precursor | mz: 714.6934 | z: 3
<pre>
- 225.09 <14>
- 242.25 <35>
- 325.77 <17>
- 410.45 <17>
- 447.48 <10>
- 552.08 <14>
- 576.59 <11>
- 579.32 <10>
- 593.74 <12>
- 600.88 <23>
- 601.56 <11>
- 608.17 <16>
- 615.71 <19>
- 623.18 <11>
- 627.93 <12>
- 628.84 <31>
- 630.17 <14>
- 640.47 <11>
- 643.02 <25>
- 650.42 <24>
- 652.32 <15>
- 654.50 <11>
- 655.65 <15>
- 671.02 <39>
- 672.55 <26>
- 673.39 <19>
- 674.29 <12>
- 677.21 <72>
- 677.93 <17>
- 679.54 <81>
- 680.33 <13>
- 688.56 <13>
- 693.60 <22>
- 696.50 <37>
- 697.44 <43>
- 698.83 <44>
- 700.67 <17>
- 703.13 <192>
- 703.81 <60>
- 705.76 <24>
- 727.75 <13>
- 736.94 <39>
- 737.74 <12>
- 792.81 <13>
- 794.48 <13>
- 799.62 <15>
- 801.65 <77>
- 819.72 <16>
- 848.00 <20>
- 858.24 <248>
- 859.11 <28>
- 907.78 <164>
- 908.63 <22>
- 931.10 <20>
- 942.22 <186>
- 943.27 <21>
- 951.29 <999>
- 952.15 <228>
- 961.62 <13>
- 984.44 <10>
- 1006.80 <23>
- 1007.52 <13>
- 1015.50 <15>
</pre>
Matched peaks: [(650.42, "y5"), (672.55, "y10²⁺"), (736.94, "y11²⁺"), (801.65, "y12²⁺"), (858.24, "y13²⁺"), (907.78, "y14²⁺"), (951.29, "y15²⁺"), (677.21, "y16³⁺"), (242.25, "b2"), (600.88, "b10²⁺"), (942.22, "y15-H2O²⁺ or y7")]
Candidate sequences:
- LQSVLEEIQC[+57.0215]YEPQLHR [very strong, 99%]
Monoisotopic mass: 2141.0575 Da | Share of listed intensity explained: 57% | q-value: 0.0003 | Source protein: Nesprin-1 (Syne1, Q6ZWR6) | Protein positions: 3214-3230 | Species: Mus musculus | Measured neutral mass: 2141.058 Da | Residues whose order the peaks leave open: I8-C10, Y11-E12, P13-R17

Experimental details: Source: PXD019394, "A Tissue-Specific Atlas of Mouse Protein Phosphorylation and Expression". Taxonomy: Mus musculus. Experimental condition: run type: fraction series; material: brain; extract: whole proteome, in-gel tryptic digest; fraction: 1. Enzyme: trypsin. The instrument was LTQ Orbitrap, and the fragmentation method was CID. The fragment scans are low resolution (about ±0.5 m/z).